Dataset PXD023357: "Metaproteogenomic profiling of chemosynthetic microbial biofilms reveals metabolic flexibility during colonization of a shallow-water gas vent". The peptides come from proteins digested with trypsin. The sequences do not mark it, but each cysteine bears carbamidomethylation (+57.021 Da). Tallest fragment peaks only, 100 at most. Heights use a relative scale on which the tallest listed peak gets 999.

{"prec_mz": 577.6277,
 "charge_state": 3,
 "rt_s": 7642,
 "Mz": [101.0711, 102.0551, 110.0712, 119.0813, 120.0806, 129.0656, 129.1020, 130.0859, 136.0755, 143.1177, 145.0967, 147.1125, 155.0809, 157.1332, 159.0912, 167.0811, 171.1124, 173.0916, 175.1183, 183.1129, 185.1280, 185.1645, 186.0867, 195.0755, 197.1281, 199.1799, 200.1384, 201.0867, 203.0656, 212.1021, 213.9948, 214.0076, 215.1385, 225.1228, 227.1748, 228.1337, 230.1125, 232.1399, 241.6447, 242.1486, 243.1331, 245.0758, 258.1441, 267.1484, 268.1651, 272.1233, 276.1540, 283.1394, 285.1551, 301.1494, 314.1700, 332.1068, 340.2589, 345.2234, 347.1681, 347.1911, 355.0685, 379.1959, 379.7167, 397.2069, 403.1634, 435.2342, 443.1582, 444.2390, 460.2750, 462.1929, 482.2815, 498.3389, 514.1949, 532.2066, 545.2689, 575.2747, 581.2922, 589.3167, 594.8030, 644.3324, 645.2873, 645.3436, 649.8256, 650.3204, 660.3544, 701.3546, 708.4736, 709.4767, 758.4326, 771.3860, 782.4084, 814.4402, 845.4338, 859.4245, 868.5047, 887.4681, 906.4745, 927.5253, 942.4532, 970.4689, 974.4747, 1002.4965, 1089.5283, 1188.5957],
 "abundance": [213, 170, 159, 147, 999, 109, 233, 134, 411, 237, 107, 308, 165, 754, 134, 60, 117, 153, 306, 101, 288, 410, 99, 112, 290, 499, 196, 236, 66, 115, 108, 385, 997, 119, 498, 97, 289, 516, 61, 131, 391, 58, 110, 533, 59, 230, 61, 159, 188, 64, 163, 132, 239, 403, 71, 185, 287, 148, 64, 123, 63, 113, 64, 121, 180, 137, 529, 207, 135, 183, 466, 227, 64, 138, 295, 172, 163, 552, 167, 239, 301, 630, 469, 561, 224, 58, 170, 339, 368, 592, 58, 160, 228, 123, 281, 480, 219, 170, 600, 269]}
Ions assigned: {"175.1183": "y1 +R", "232.1399": "y2 +G", "345.2234": "y3 +L", "482.2815": "y4 +H", "241.6447": "y4 2+", "645.3436": "y5 +Y", "758.4326": "y6 +L", "379.7167": "y6 2+", "887.4681": "y7 +E", "444.2390": "y7 2+", "1002.4965": "y8 +D", "1089.5283": "y9 +S", "545.2689": "y9 2+", "1188.5957": "y10 +V", "594.8030": "y10 2+", "243.1331": "b2 +EL", "314.1700": "b3 +A", "435.2342": "y7-H2O 2+", "649.8256": "y11-H2O 2+", "650.3204": "y11-NH3 2+", "225.1228": "b2-H2O", "397.2069": "b4-H2O", "102.0551": "a1", "215.1385": "a2", "283.1394": "int. ATQ-H2O", "301.1494": "int. ATQ", "332.1068": "int. SDE", "101.0711": "immonium Q", "110.0712": "immonium H", "136.0755": "immonium Y"}
Shortlist:
* ELATQVSDELYHLGR, probability 99%
Mods: none | Molecular formula: C75H119N21O26 | Error: -1.3 ppm | Share of listed intensity explained: 34% | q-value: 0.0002 | Precursor neutral mass: 1729.861 Da | Order taken from the database: E1-L2, T4-Q5